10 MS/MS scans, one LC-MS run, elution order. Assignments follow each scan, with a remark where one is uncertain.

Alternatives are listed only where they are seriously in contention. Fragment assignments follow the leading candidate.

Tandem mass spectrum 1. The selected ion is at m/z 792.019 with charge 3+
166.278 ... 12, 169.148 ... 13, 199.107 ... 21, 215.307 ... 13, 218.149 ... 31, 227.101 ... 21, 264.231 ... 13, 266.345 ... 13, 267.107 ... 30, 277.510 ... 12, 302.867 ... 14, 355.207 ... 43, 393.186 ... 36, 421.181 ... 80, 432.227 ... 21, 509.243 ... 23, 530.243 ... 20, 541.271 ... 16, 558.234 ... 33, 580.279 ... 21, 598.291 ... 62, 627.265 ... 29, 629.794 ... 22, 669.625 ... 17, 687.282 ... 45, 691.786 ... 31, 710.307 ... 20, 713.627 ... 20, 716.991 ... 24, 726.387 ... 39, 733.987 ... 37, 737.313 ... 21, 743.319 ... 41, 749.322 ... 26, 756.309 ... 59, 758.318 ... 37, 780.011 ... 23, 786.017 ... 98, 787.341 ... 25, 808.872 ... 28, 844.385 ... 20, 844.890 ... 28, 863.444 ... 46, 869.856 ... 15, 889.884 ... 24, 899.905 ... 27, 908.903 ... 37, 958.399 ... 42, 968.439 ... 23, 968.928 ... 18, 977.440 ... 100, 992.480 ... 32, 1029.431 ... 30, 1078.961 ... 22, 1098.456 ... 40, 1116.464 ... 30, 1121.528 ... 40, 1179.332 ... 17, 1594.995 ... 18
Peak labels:
  218.149 y2 +AK
  355.207 y3 +H
  541.271 y5 +GE
  598.291 y6 +G
  726.387 y7 +K
  863.444 y8 +H
  432.227 y8 2+
  992.480 y9 +E
  1121.528 y10 +E
  629.794 y11 2+ +H
  808.872 y15 2+
  844.385 y16 2+ +A
  908.903 y17 2+ +E
  977.440 y18 2+ +H
  227.101 b2 +[Delta:H(2)C(2)]-EA
  421.181 b4 +GH
  558.234 b5 +H
  687.282 b6 +E
  758.318 b7 +A
  958.399 b9 +AE
  1029.431 b10 +A
  1116.464 b11 +S
  627.265 b12 2+ +H
  691.786 b13 2+ +E
  756.309 b14 2+ +E
  1078.961 b20 2+
  580.279 y6-H2O
  899.905 y17-H2O 2+
  968.439 y18-H2O 2+
  968.928 y18-NH3 2+
  1098.456 b11-H2O
  199.107 a2
  393.186 a4
  530.243 a5
  786.017 precursor-H2O 3+
  267.107 int. HE
  844.890 y16 2+ isotope
Candidate: [Delta:H(2)C(2)]-EAGHHEAAEASHEEHKGGEHAK, probability 90%
Monoisotopic mass: 2373.0482 Da; Share of listed intensity explained: 75%; Bond coverage: 16 of 21; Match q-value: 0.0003

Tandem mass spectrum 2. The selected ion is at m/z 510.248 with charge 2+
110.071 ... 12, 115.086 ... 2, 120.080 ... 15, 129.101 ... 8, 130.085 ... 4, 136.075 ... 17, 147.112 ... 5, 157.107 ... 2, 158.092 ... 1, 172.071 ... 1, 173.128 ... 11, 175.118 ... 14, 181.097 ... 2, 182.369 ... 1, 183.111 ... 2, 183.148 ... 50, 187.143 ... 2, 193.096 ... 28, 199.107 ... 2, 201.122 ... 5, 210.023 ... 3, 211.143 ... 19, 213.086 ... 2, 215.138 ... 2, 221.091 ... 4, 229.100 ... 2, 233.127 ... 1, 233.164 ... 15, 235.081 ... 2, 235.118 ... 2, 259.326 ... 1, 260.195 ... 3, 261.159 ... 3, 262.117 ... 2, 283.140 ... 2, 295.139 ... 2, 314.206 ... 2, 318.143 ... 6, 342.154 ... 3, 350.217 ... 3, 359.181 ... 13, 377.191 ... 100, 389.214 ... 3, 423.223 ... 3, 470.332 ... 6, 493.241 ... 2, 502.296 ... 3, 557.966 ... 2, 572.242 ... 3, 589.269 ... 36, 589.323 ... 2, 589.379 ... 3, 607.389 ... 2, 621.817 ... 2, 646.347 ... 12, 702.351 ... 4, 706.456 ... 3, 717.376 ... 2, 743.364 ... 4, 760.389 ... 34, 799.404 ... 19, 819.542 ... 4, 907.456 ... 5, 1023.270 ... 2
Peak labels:
  175.118 y1 +R
  377.191 y2 +W[Oxidation]
  589.269 y4 +PD
  295.139 y4 2+
  702.351 y5 +I
  799.404 y6 +P
  221.091 b2 +GY
  318.143 b3 +P
  157.107 y1-H2O
  158.092 y1-NH3
  359.181 y2-H2O
  572.242 y4-NH3
  193.096 a2
  183.148 int. PI-CO
  211.143 int. PI
  213.086 int. PD
  423.223 int. PIPD
  136.075 immonium Y
Candidate: GYPIPDW[Oxidation]R, probability 75%

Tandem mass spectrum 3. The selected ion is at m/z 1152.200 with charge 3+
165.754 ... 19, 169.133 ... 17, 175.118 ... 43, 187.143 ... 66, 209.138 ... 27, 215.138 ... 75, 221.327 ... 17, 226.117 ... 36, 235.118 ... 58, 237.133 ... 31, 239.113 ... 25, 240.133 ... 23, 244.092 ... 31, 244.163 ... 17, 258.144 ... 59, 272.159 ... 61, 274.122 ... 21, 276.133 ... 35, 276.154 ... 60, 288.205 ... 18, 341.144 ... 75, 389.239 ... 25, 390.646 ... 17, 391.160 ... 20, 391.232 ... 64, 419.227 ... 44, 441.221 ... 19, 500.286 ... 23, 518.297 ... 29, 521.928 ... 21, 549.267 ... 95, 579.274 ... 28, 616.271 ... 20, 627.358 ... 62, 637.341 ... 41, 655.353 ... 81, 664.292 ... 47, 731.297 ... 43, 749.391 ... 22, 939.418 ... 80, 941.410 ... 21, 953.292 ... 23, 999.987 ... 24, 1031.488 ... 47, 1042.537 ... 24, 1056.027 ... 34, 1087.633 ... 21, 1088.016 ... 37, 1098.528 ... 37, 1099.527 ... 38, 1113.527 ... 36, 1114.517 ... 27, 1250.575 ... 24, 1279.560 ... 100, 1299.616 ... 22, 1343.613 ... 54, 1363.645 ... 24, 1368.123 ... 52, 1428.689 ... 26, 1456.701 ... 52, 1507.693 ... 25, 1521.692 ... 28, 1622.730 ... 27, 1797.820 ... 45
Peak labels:
  276.154 y2 +EK
  389.239 y3 +I
  549.267 y4 +C[Carbamidomethyl]
  664.292 y5 +D
  939.418 y7 +FQ
  1279.560 y10 +PQD
  1521.692 y12 +EL
  1622.730 y13 +T
  215.138 b2 +TL
  272.159 b3 +G
  419.227 b4 +F
  518.297 b5 +V
  655.353 b6 +H
  1031.488 b18 2+
  1088.016 b19 2+ +L
  258.144 y2-H2O
  500.286 b5-H2O
  637.341 b6-H2O
  187.143 a2
  244.163 a3
  391.232 a4
  627.358 a6
  209.138 int. VH-CO
  226.117 int. PQ
  235.118 int. HP
  237.133 int. VH
  244.092 int. QD
  274.122 int. C[Carbamidomethyl]I
  276.133 int. FQ
  341.144 int. PQD
  391.160 int. QDF
  441.221 int. GFVH
  616.271 int. PQDFQ
  731.297 int. PQDFQD
Candidate: TLGFVHPNTGELM[Oxidation]RFDTELPQDFQDC[Carbamidomethyl]IEK selected as M+1, probability 95%
Monoisotopic mass: 3452.6017 Da; Share of listed intensity explained: 65%; Bond coverage: 14 of 28; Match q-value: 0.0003

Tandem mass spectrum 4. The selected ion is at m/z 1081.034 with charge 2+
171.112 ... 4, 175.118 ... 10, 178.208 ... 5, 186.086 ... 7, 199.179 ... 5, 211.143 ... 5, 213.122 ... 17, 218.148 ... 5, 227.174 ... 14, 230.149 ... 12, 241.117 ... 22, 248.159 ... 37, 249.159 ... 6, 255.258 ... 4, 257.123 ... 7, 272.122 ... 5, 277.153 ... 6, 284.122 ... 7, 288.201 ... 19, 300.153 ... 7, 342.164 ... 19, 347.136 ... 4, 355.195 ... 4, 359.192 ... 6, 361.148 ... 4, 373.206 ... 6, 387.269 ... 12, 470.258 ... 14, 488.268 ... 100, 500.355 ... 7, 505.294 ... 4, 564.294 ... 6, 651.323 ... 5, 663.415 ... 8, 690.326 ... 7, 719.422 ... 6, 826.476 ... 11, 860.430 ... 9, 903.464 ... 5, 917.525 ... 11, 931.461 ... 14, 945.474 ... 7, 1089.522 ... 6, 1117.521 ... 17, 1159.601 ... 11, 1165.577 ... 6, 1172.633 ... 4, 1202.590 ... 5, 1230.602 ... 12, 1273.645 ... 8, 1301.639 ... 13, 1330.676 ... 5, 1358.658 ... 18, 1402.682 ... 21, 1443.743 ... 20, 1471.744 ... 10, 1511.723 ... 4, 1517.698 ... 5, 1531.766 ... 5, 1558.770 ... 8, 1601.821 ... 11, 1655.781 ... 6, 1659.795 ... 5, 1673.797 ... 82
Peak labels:
  248.159 y2 +TK
  488.268 y4 +PE[Methyl]
  690.326 y6 +SD
  860.430 y8 +GI
  945.474 y18 2+
  272.122 b3 +GVD
  931.461 b9
  1117.521 b11 +GE
  1230.602 b12 +L
  1301.639 b13 +A
  651.323 b13 2+
  1358.658 b14 +G
  1471.744 b15 +I
  1558.770 b16 +S
  1673.797 b17 +D
  230.149 y2-H2O
  373.206 y3-H2O
  470.258 y4-H2O
  1655.781 b17-H2O
  903.464 a9
  1089.522 a11
  1273.645 a13
  1443.743 a15
  171.112 int. LG
  213.122 int. PE[Methyl]-CO
  241.117 int. PE[Methyl]
  300.153 int. LGE
  342.164 int. PE[Methyl]T
Candidate: GVDAGDRFLGELAGISDPE[Methyl]TK, probability 90%
Monoisotopic mass: 2160.0699 Da; Share of listed intensity explained: 65%; Bond coverage: 10 of 20; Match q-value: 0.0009

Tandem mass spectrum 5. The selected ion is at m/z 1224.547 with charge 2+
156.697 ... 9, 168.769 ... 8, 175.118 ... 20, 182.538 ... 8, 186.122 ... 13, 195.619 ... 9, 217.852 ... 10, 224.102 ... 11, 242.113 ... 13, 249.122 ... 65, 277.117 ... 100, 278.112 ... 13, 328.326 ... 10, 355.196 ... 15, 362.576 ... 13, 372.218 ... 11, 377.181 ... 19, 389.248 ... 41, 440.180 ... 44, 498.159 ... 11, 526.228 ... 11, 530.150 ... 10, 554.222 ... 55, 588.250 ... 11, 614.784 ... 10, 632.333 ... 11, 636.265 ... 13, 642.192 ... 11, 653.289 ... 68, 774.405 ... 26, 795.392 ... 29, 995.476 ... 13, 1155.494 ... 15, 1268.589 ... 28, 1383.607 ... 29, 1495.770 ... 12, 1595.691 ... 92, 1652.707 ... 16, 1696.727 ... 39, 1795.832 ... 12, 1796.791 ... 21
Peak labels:
  175.118 y1 +R
  389.248 y3 +TL
  632.333 y6 +GAD
  795.392 y7 +Y
  995.476 y9 +AE
  1155.494 y10 +C[Carbamidomethyl]
  1268.589 y11 +I
  1383.607 y12 +D
  1595.691 y14 +PD
  1696.727 y15 +T
  277.117 b2 +[Delta:H(2)C(2)]-SY
  440.180 b3 +Y
  554.222 b4 +N
  653.289 b5 +V
  372.218 y3-NH3
  636.265 b5-NH3
  249.122 a2
  526.228 a4
  278.112 int. YN
  377.181 int. YNV
Candidate: [Delta:H(2)C(2)]-SYYNVVTPDDIC[Carbamidomethyl]AEYGADTLR, probability 80%

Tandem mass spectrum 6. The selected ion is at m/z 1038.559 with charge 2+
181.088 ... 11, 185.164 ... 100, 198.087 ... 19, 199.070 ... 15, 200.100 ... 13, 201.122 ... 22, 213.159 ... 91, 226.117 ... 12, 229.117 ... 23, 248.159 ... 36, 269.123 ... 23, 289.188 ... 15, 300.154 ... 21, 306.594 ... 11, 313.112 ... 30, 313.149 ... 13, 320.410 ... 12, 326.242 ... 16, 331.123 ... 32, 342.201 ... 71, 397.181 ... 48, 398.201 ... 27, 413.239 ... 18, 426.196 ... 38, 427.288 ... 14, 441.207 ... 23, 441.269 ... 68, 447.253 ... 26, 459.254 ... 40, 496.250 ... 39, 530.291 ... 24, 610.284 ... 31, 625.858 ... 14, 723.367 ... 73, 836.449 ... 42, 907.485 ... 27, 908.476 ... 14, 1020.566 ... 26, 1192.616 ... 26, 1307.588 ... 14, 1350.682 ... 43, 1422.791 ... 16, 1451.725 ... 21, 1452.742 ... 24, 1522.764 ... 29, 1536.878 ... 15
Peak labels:
  248.159 y2 +TK
  447.253 y4 +AQ
  610.284 y5 +M[Dioxidation]
  723.367 y6 +L
  836.449 y7 +I
  907.485 y8 +A
  1020.566 y9 +L
  1192.616 y11 +GD
  1350.682 y13 +GT
  1451.725 y14 +T
  1522.764 y15 +A
  213.159 b2 +VI
  326.242 b3 +L
  441.269 b4 +D
  185.164 a2
  200.100 int. AQ
  201.122 int. LD-CO
  229.117 int. LD
  300.154 int. DIA
  331.123 int. GTGD
  342.201 int. ILD
  413.239 int. LDIA
Candidate: VILDIATGTGDLAILM[Dioxidation]AQTK, probability 90%
Monoisotopic mass: 2075.1184 Da; Share of listed intensity explained: 63%; Bond coverage: 14 of 19; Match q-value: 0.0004

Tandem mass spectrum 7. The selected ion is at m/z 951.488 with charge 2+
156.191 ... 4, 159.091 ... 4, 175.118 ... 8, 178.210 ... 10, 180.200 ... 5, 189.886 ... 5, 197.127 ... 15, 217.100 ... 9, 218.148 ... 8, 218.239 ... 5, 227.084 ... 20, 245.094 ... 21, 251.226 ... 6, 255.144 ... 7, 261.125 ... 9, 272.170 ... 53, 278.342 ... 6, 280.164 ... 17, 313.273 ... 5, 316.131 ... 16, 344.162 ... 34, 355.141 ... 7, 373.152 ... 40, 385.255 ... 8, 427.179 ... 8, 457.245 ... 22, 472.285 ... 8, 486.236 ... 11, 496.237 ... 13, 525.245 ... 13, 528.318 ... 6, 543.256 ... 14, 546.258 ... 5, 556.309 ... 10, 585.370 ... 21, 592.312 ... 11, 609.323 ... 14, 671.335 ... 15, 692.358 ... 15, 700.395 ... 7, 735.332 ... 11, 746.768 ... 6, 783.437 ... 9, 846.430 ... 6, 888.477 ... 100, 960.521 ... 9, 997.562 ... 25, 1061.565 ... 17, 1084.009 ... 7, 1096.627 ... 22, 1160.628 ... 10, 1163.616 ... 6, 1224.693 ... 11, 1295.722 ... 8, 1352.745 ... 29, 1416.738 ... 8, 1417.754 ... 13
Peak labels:
  175.118 y1 +R
  272.170 y2 +P
  385.255 y3 +L
  472.285 y4 +S
  585.370 y5 +L
  700.395 y6 +D
  960.521 y8 +IM[Oxidation]
  1061.565 y9 +T
  1160.628 y10 +V
  1416.738 y13 +GAQ
  245.094 b2 +[Acetyl]-MA
  316.131 b3 +A
  373.152 b4 +G
  486.236 b5 +L
  543.256 b6 +G
  255.144 y2-NH3
  783.437 y7-CH4SO
  997.562 y9-CH4SO
  1096.627 y10-CH4SO
  1224.693 y11-CH4SO
  1295.722 y12-CH4SO
  1352.745 y13-CH4SO
  227.084 b2-H2O
  355.141 b4-H2O
  525.245 b6-H2O
  217.100 a2
Candidate: [Acetyl]-MAAGLGAQVTIM[Oxidation]DLSLPR, probability 85%
Monoisotopic mass: 1900.9751 Da; Share of listed intensity explained: 51%; Bond coverage: 14 of 17; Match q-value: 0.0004

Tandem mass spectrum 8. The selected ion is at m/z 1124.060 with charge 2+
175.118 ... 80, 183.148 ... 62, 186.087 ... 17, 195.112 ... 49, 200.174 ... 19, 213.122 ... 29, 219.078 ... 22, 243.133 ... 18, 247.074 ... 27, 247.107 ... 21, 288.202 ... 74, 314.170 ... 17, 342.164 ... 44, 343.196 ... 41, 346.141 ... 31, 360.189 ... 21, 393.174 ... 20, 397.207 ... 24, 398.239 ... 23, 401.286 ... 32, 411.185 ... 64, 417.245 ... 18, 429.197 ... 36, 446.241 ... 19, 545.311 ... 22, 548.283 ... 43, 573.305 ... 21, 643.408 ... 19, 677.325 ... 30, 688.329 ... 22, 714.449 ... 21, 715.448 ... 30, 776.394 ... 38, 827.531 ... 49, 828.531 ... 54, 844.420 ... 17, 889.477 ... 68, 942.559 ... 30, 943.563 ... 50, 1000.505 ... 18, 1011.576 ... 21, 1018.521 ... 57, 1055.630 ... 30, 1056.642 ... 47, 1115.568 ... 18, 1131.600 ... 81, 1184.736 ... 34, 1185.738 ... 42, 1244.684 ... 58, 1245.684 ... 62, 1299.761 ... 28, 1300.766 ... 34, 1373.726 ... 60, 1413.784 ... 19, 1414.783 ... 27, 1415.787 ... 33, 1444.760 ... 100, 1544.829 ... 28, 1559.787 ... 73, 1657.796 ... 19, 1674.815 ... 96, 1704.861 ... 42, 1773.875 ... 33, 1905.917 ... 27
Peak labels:
  175.118 y1 +R
  288.202 y2 +I
  417.245 y3 +E
  548.283 y4 +M
  677.325 y5 +E
  776.394 y6 +V
  889.477 y7 +L
  1018.521 y8 +E
  1131.600 y9 +L
  1244.684 y10 +L
  1373.726 y11 +E
  1444.760 y12 +A
  1559.787 y13 +D
  1674.815 y14 +D
  1773.875 y15 +V
  343.196 b3 +KVD
  573.305 b5 +MV
  688.329 b6 +D
  1000.505 y8-H2O
  1657.796 y14-NH3
  200.174 a2
  545.311 a5
  219.078 int. DM-CO
  243.133 int. EL
  247.074 int. DM
  314.170 int. AEL
  346.141 int. VDM
  429.197 int. DAEL
  1245.684 y10 isotope
Candidate: KVDMVDDAELLELVEMEIR, probability 99%
Monoisotopic mass: 2246.1174 Da; Share of listed intensity explained: 53%; Bond coverage: 16 of 18; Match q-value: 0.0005; Peptide ends: one end was not made by the enzyme

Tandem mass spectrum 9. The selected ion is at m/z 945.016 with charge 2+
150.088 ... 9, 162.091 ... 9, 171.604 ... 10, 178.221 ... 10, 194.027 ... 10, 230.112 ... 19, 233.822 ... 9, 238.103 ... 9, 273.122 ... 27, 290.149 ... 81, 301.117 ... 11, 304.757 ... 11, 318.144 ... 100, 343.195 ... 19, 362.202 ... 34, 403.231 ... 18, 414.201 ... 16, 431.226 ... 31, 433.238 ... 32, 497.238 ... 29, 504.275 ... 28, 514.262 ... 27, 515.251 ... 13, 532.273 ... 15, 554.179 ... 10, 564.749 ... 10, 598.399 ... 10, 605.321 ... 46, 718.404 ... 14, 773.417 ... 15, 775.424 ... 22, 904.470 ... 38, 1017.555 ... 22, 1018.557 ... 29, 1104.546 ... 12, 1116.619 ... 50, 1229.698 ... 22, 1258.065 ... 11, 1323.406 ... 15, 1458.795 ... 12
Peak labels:
  362.202 y4
  433.238 y5 +A
  504.275 y6 +A
  605.321 y7 +T
  718.404 y8 +I
  775.424 y9 +G
  904.470 y10 +E
  1017.555 y11 +I
  1116.619 y12 +V
  1229.698 y13 +I
  1458.795 y15 +TQ
  318.144 b2 +[Delta:H(2)C(2)]-QY
  431.226 b3 +L
  532.273 b4 +T
  773.417 b6 +QI
  301.117 b2-NH3
  414.201 b3-NH3
  514.262 b4-H2O
  515.251 b4-NH3
  290.149 a2
  403.231 a3
  230.112 int. TQ
  343.195 int. LTQ
Candidate: [Delta:H(2)C(2)]-QYLTQIVIEGITAAGGTK, probability 85%
Monoisotopic mass: 1888.0306 Da; Share of listed intensity explained: 75%; Bond coverage: 13 of 17; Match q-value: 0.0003

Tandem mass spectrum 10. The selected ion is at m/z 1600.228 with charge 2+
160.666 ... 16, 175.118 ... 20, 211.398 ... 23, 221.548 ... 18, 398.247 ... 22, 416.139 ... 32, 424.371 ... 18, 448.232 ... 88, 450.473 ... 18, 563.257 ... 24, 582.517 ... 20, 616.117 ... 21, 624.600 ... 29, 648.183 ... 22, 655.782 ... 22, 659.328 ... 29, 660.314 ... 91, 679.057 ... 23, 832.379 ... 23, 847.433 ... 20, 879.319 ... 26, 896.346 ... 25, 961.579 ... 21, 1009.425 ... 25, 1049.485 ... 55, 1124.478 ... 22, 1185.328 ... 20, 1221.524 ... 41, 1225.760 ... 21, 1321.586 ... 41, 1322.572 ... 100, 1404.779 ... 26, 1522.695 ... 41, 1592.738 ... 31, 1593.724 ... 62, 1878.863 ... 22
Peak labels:
  175.118 y1 +R
  448.232 y3 +C[Carbamidomethyl]I
  563.257 y4 +N[Deamidated]
  660.314 y5 +P
  1049.485 y9
  1221.524 y11 +GD
  1522.695 y14 +TVT
  1593.724 y15 +A
  416.139 b4
  896.346 b8
  1009.425 b9 +L
  1322.572 b12 +LAE
  879.319 b8-NH3
Candidate: DANDVSMYLLAEANVATVTGDAFGNPN[Deamidated]C[Carbamidomethyl]IR, probability 90%
Monoisotopic mass: 3198.4598 Da; Share of listed intensity explained: 54%; Bond coverage: 12 of 29; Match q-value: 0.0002

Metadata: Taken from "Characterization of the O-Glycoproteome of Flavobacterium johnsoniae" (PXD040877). The origin of the sample is Flavobacterium johnsoniae UW101. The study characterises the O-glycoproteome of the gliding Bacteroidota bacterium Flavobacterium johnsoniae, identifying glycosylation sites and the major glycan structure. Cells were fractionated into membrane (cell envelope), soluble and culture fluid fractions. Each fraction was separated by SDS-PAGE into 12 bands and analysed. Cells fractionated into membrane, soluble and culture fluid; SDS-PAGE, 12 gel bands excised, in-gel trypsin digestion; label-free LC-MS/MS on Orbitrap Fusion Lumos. Sample conditions: strain: UW101; material: soluble fraction; extract: SDS-PAGE gel bands, trypsin digest. Proteolysis was carried out with trypsin. Data acquired on Orbitrap Fusion Lumos.